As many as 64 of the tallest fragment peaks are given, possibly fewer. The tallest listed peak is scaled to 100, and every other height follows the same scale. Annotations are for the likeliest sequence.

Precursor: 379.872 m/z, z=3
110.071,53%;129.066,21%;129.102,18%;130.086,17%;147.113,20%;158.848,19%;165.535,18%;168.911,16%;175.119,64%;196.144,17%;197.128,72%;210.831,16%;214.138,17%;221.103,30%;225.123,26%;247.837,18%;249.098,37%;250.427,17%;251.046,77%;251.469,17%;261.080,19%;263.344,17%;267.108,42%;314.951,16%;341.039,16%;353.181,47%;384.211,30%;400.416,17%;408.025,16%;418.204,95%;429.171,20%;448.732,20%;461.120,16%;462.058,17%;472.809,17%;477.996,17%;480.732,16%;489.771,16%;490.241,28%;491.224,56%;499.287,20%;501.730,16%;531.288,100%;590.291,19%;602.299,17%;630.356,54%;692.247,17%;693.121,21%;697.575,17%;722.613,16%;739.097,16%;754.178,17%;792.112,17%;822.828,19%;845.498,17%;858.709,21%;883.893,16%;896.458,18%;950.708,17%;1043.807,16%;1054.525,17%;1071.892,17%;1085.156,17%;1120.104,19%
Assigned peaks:
* 175.119 = y1
* 418.204 = y3
* 531.288 = y4
* 630.356 = y5
* 384.211 = y6++
* 896.458 = y7
* 448.732 = y7++
* 225.123 = b2-NH3
* 353.181 = b3-H2O
* 490.241 = b4-H2O
* 491.224 = b4-NH3
* 590.291 = b5-NH3
* 110.071 = H immonium
Best match: QIEHVINER
P(correct): 99%
PTMs: none
Formula: C48H80N16O16
Monoisotopic mass: 1136.5938 Da
Explained intensity: 36%
Bonds covered: 6 of 8
Species: Chlamydomonas reinhardtii
Measured neutral mass: 1136.594 Da
Order taken from the database: Q1-I2, N7-E8

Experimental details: The material is from Chlamydomonas reinhardtii. The proteins had been digested by trypsin. Spectra were acquired on Orbitrap Fusion.